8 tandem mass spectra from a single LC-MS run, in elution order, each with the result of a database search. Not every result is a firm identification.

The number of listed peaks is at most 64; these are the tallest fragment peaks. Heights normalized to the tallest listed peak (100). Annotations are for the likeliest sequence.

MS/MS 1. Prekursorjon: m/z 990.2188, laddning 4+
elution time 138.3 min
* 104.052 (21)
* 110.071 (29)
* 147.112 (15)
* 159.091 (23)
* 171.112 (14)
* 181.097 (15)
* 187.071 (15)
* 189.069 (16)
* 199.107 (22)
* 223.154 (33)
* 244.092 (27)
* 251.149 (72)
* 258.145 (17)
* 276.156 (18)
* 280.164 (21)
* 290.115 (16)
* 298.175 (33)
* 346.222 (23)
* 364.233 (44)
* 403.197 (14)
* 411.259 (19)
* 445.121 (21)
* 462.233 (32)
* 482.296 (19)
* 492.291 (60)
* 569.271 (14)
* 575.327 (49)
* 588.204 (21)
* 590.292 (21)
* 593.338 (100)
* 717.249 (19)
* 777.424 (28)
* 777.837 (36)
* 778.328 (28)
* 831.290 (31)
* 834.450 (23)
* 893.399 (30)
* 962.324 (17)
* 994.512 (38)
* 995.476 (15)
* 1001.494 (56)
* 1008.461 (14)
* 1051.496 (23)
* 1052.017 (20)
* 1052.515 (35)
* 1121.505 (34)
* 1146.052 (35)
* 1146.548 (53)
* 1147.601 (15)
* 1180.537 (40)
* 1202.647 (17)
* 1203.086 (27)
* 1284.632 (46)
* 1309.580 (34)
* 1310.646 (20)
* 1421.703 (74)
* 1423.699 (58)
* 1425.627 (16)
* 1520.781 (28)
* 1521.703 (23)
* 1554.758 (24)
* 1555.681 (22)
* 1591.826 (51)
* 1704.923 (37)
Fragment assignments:
- y1, 147.112
- y2, 276.156
- y3, 462.233
- y4, 590.292
- y7, 893.399
- y9, 1121.505
- y17++, 1001.494
- y18++, 1052.017
- y20++, 1146.052
- b2, 251.149
- b3, 364.233
- b4, 492.291
- b5, 593.338
- b7, 777.424
- b8, 834.450
- b10, 1051.496
- b11, 1180.537
- b12, 1309.580
- b14++, 777.837
- y2-H2O, 258.145
- b3-H2O, 346.222
- b5-H2O, 575.327
- a2, 223.154
- internal IG, 171.112
- internal TP-H2O, 181.097
- internal GE, 187.071
- internal GM, 189.069
- internal TP, 199.107
- internal Q[+0.9840]N, 244.092
- internal PTV-H2O, 280.164
- internal GMT, 290.115
- internal PTV, 298.175
- internal IGMT, 403.197
- internal PTVI, 411.259
- internal PTVIA, 482.296
- internal PSGC[+57.0215]GE, 588.204
- immonium M, 104.052
- immonium H, 110.071
- immonium W, 159.091
- b14++ 13C, 778.328
- y18++ 13C, 1052.515
- y20++ 13C, 1146.548
Interpretation: HLIQTPSGC[+57.0215]GEQ[+0.9840]NMIGMTPTVIAVHYLDSTDQWEK
How sure: 65%
Runners-up: HLIQTPSGC[+57.0215]GEQN[+0.9840]MIGMTPTVIAVHYLDSTDQWEK [25%]; HLIQTPSGC[+57.0215]GEQNMIGMTPTVIAVHYLDSTDQWEK picked at isotope +1 [5%]
Taxon: Bos taurus

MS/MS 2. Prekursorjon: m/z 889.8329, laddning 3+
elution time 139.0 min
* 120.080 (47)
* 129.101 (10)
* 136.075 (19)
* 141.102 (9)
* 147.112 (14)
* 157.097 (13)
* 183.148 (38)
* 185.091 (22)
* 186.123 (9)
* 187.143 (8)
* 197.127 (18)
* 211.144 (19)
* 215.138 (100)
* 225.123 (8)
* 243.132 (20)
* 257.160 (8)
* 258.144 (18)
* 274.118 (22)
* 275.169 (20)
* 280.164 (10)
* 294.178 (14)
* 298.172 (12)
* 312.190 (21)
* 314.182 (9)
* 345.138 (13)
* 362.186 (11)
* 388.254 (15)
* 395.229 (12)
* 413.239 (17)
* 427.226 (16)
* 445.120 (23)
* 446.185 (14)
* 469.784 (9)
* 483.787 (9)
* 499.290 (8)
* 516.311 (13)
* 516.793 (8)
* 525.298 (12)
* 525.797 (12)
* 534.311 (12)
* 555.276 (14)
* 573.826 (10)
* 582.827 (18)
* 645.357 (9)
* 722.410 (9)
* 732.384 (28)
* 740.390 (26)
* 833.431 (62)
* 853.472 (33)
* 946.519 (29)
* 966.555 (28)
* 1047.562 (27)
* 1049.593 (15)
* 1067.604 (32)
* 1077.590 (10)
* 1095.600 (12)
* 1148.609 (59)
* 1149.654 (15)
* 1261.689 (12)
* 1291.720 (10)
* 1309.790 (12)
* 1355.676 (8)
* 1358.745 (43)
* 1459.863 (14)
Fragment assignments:
- y1, 147.112
- y2, 275.169
- y3, 388.254
- y4, 516.311
- y5, 645.357
- y6, 732.384
- y7, 833.431
- y8, 946.519
- y9, 1047.562
- y10, 1148.609
- y11, 1261.689
- y12, 1358.745
- b2, 243.132
- b9, 1095.600
- y1-H2O, 129.101
- y2-H2O, 257.160
- y2-NH3, 258.144
- y4-NH3, 499.290
- b2-H2O, 225.123
- b9-H2O, 1077.590
- b11-H2O, 1291.720
- a2, 215.138
- a3, 312.190
- a9, 1067.604
- internal PS-CO, 157.097
- internal LP-CO, 183.148
- internal PS, 185.091
- internal LP, 211.144
- internal LPS-H2O, 280.164
- internal LPS, 298.172
- internal QK[+57.0215], 314.182
- internal SEQ, 345.138
- internal TPIT, 413.239
- internal TSEQ, 446.185
- internal PSLEQ, 555.276
- internal PSLEQK[+57.0215], 740.390
Interpretation: ELPSLEQK[+57.0215]LLTPITTLTSEQIQK
How sure: 70%
Runners-up: none found

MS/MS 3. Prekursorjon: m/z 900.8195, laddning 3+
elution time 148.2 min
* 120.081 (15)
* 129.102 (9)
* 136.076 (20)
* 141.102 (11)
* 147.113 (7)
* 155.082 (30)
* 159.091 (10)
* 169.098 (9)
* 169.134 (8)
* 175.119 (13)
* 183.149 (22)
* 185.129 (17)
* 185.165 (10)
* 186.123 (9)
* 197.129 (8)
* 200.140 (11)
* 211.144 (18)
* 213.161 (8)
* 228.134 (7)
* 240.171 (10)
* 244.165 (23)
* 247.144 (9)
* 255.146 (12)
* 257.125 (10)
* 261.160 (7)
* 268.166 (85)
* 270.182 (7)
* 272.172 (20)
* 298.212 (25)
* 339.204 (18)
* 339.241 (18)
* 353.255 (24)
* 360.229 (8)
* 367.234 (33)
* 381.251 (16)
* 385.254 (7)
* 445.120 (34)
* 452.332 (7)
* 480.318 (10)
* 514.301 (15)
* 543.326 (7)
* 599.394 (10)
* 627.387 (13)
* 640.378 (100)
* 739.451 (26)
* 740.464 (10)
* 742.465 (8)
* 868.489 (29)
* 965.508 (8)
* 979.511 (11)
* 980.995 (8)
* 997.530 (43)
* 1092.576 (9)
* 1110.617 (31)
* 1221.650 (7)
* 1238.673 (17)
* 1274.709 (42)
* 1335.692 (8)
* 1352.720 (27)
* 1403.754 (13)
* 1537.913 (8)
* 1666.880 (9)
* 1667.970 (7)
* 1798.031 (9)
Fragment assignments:
- y1, 175.119
- y2, 272.172
- y3, 385.254
- y5, 543.326
- y6, 640.378
- y7, 739.451
- y8, 868.489
- y9, 997.530
- y10, 1110.617
- y11, 1238.673
- y12, 1352.720
- y14, 1666.880
- y16++, 980.995
- b2, 211.144
- b3, 268.166
- b4, 381.251
- b5, 480.318
- b6, 627.387
- y2-NH3, 255.146
- y11-NH3, 1221.650
- y12-NH3, 1335.692
- a2, 183.149
- a3, 240.171
- a4, 353.255
- a6, 599.394
- internal PG, 155.082
- internal VP-CO, 169.134
- internal AL, 185.129
- internal LV-CO, 185.165
- internal VP, 197.129
- internal LV, 213.161
- internal VF, 247.144
- internal FL, 261.160
- internal GLV, 270.182
- internal LVF, 360.229
- internal PGLV, 367.234
- internal PGLVF, 514.301
- immonium F, 120.081
- immonium Y, 136.076
- y7 13C, 740.464
Interpretation: LPGLVFLYMEK[+57.0215]NQLEEVPSALPR
How sure: 70%
Runners-up: none found

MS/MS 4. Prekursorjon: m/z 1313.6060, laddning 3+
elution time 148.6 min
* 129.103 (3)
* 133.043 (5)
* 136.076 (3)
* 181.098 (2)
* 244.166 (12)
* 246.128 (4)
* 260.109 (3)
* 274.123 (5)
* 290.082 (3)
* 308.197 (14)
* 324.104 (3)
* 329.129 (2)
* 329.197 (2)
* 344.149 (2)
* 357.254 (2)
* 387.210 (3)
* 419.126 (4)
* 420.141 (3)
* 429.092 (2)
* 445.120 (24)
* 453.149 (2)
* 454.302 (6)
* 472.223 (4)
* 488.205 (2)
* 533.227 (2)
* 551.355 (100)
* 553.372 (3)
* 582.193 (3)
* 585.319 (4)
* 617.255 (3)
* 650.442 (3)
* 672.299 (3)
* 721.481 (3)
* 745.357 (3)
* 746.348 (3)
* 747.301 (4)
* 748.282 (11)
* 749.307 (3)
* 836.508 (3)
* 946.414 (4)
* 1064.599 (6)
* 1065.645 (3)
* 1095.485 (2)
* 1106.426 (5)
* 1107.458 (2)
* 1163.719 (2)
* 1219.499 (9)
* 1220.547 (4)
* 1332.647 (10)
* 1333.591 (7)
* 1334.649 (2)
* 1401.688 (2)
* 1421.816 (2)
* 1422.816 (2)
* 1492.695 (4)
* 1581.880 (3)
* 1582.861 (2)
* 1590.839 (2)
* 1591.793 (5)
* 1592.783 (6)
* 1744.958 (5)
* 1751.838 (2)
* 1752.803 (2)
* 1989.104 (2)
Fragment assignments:
- y2, 244.166
- y3, 357.254
- y4, 454.302
- y5, 551.355
- y6, 650.442
- y7, 721.481
- y8, 836.508
- y10, 1064.599
- y11, 1163.719
- y13, 1421.816
- b4, 488.205
- b5, 617.255
- b6, 748.282
- b8, 946.414
- b9, 1106.426
- b10, 1219.499
- b11, 1332.647
- y1-H2O, 129.103
- internal C[+57.0215]L-CO, 246.128
- internal C[+57.0215]V, 260.109
- internal C[+57.0215]L, 274.123
- internal C[+57.0215]E, 290.082
- internal PPL, 308.197
- internal YC[+57.0215], 324.104
- internal EVD, 344.149
- internal C[+57.0215]LL, 387.210
- internal C[+57.0215]EE, 419.126
- internal C[+57.0215]VC[+57.0215], 420.141
- internal YC[+57.0215]E, 453.149
- internal PTC[+57.0215]L, 472.223
- internal LC[+57.0215]VC[+57.0215], 533.227
- internal YC[+57.0215]EE, 582.193
- internal PTC[+57.0215]LL, 585.319
- immonium C(cam), 133.043
- immonium Y, 136.076
- y13 13C, 1422.816
Interpretation: KEN[+0.9840]DEMPTC[+57.0215]LLC[+57.0215]VC[+57.0215]LSGSVYC[+57.0215]EEVDIDAVPPLPK
How sure: 80%
Runners-up: none found

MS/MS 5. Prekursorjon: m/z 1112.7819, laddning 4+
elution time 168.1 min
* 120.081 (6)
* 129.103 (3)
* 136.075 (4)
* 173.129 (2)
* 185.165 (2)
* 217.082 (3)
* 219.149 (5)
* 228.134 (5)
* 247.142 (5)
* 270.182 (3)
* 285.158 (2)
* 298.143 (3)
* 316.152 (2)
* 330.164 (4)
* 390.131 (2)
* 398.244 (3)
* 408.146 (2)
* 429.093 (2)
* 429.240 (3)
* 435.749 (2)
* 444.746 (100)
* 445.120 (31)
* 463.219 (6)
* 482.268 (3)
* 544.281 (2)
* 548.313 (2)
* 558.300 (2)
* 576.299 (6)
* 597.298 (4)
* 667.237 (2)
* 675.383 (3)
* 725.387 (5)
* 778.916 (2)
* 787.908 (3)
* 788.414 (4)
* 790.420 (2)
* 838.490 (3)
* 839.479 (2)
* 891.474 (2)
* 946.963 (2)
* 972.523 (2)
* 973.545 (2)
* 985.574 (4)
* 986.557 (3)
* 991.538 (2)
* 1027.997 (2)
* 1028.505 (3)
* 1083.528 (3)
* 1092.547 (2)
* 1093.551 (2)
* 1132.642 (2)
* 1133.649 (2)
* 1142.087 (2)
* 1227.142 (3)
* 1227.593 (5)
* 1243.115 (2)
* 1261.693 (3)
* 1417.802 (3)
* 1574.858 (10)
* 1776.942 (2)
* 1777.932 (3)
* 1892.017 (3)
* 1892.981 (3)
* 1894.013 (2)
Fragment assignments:
- y4, 482.268
- y5, 597.298
- y6, 725.387
- y7, 838.490
- y8, 985.574
- y9, 1132.642
- y10, 1261.693
- y13, 1574.858
- y13++, 787.908
- b2, 247.142
- b4, 463.219
- b5, 576.299
- b6, 675.383
- b7, 790.420
- b8, 891.474
- y1-H2O, 129.103
- y13-H2O++, 778.916
- b5-H2O, 558.300
- b9-H2O, 972.523
- a2, 219.149
- a5, 548.313
- internal VGL, 270.182
- internal QVG, 285.158
- internal VSE-H2O, 298.143
- internal VSE, 316.152
- internal YED-H2O, 390.131
- internal IQVG, 398.244
- internal YED, 408.146
- internal VSEI, 429.240
- immonium F, 120.081
- immonium Y, 136.075
- y13++ 13C, 788.414
- y7 13C, 839.479
- y9 13C, 1133.649
Interpretation: FVSEIVDTVYEDGDSIQVGLVQYNSDPTDEFFLKDFSTK picked at isotope +1
How sure: 75%
Runners-up: FVSEIVDTVYEDGDSIQVGLVQYN[+0.9840]SDPTDEFFLKDFSTK [15%]
Deamidation and a 13C precursor both add about 1 Da.
Taxon: Homo sapiens

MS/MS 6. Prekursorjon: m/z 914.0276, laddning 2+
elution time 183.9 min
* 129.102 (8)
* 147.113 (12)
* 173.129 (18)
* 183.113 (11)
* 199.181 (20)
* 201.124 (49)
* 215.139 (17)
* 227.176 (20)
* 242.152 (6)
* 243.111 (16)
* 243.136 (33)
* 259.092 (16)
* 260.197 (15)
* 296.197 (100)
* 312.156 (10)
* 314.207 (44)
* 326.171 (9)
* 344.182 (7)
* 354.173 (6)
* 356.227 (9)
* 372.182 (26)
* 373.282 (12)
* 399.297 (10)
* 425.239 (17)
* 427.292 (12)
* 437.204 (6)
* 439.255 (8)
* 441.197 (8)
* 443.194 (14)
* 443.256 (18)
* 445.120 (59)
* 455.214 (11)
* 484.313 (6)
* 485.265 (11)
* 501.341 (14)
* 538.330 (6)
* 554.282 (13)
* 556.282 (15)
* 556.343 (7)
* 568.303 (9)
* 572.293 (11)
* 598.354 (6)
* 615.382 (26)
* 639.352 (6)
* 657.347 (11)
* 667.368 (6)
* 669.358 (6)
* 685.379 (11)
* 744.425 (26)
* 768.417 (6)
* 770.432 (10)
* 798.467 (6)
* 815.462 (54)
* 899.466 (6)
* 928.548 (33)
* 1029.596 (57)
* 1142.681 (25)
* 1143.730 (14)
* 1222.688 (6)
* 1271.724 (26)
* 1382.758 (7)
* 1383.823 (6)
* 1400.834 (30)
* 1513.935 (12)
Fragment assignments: none
Interpretation: unassigned

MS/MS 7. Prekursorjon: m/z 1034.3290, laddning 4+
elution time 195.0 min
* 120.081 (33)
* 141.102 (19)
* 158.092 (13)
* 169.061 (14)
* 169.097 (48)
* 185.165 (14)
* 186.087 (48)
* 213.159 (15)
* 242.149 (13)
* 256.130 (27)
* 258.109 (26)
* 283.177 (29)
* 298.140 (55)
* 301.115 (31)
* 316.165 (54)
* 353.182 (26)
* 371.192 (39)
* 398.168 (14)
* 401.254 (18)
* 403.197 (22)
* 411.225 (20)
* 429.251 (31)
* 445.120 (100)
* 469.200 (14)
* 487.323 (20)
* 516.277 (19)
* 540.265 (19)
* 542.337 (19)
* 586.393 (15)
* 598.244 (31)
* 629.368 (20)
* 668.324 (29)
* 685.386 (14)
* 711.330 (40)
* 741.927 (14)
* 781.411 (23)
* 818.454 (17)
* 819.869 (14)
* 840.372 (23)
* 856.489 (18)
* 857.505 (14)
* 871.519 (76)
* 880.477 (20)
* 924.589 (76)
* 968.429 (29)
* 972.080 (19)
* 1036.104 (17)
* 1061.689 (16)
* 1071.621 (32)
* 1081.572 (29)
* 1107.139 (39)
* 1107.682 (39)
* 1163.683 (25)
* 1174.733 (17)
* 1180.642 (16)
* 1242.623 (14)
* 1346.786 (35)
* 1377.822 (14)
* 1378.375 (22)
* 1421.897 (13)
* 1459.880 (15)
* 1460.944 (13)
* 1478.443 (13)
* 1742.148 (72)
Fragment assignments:
- y4, 487.323
- y5, 586.393
- y8, 924.589
- y10, 1174.733
- y12, 1346.786
- y13, 1459.880
- y15++, 871.519
- y18++, 1036.104
- y19++, 1071.621
- y20++, 1107.139
- y21++, 1163.683
- y25++, 1377.822
- b2, 186.087
- b3, 301.115
- b4, 398.168
- b5, 469.200
- b6, 598.244
- b7, 711.330
- b8, 840.372
- b9, 968.429
- b2-NH3, 169.061
- a2, 158.092
- internal SPA, 256.130
- internal PAE, 298.140
- internal PAF, 316.165
- internal LEQ-H2O, 353.182
- internal LEQ, 371.192
- internal SPAF, 403.197
- internal PAEL, 411.225
- internal PAFI, 429.251
- internal PAELE, 540.265
- internal PAFIL, 542.337
- internal PAELEQ, 668.324
- immonium F, 120.081
Interpretation: NADPAELEQIVLSPAFILAAESLPK[+57.0215]IGDLHPQIVNLLK
How sure: 70%
Runners-up: none found

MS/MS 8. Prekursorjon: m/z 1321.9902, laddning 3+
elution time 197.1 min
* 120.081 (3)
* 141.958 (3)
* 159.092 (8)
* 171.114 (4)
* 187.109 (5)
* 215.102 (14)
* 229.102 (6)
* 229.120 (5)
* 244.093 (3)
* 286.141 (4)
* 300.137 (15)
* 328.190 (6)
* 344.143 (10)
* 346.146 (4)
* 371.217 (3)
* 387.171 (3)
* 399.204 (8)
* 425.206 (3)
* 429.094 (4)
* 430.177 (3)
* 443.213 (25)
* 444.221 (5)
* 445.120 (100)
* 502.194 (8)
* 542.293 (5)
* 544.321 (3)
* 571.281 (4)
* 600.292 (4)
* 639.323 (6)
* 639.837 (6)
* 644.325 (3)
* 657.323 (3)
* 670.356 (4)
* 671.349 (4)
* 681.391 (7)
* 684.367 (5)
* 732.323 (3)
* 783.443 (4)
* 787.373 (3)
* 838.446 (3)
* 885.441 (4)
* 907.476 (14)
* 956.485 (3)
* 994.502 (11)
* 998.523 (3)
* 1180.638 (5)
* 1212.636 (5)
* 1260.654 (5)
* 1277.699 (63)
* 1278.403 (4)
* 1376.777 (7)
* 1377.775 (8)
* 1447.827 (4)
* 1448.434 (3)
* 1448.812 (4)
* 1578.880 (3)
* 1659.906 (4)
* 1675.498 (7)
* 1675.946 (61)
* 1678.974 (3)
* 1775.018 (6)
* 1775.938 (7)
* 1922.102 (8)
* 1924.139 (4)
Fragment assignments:
- y4, 544.321
- y5, 681.391
- y7, 907.476
- y8, 994.502
- y9, 1180.638
- y10, 1277.699
- y10++, 639.323
- y14++, 838.446
- b2, 215.102
- b3, 328.190
- b4, 443.213
- b5, 542.293
- b7, 670.356
- b8, 783.443
- b11, 1212.636
- y2-NH3, 286.141
- y10-NH3, 1260.654
- b4-H2O, 425.206
- a2, 187.109
- internal PMA, 300.137
- internal DLD, 344.143
- internal DMV, 346.146
- internal WAE, 387.171
- internal VPMA, 399.204
- internal ENW, 430.177
- internal WAED, 502.194
- immonium F, 120.081
- immonium W, 159.092
- b4 13C, 444.221
Interpretation: VDLDVAGLENWVWAEDMVFVPMAVPWSPEHQLQR
How sure: 90%
Runners-up: none found
Calculated mass: 3962.9124 Da
Error: +9.2 ppm
Explained intensity: 45%
Cleavages seen: 14 of 33
Taxon: Homo sapiens

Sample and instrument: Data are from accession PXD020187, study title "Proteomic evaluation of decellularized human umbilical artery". Taxonomy: Homo sapiens. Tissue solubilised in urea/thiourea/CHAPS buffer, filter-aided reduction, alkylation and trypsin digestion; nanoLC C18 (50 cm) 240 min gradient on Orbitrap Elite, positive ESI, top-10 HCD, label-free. Conditions of this sample: material: umbilical artery; treatment: decellularized (CHAPS then SDS detergent). Enzyme: trypsin. Fragmentation method: HCD.